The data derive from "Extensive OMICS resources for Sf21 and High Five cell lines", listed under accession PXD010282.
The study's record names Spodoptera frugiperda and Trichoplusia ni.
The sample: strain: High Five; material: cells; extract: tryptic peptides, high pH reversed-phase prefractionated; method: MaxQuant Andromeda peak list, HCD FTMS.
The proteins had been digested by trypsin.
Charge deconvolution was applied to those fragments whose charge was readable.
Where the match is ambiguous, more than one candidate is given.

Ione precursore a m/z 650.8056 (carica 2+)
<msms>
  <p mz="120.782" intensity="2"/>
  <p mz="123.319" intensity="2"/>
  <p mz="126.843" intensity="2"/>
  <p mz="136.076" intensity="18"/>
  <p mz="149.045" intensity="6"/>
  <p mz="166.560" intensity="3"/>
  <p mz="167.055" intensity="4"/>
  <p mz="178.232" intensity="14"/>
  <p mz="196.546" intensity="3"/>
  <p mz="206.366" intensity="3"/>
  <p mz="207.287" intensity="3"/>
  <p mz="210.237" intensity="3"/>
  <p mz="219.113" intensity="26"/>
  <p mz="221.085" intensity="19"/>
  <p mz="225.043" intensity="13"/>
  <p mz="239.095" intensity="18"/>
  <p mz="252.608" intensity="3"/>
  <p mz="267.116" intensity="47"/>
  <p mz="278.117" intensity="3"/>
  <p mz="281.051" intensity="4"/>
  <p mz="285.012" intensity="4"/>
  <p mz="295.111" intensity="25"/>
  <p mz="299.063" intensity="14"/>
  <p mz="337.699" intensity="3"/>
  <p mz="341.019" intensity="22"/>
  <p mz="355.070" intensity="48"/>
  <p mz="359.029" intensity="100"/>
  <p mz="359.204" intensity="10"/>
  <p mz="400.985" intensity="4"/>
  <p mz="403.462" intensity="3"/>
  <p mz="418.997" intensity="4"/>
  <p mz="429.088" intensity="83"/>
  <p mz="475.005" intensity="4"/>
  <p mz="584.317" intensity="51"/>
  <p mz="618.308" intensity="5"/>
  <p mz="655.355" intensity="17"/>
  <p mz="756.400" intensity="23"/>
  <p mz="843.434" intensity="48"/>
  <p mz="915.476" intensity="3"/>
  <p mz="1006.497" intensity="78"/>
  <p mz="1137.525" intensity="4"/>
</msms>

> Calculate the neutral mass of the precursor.
The calculation (m/z − 1.00728) × 2 returns 1299.597 Da.

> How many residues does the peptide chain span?
A total of 11 residues.

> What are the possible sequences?
YMYSTAPQPSR
ID confidence: firm, 99%

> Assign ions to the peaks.
y3 (359.204); y5 (584.317); y6 (655.355); y7 (756.400); y8 (843.434); y9 (1006.497); y10 (1137.525); b2 (295.111); a2 (267.116); imm. Y (136.076)

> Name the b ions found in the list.
b2.

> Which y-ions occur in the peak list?
y3, y5, y6, y7, y8, y9 and y10.

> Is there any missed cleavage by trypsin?
No, none.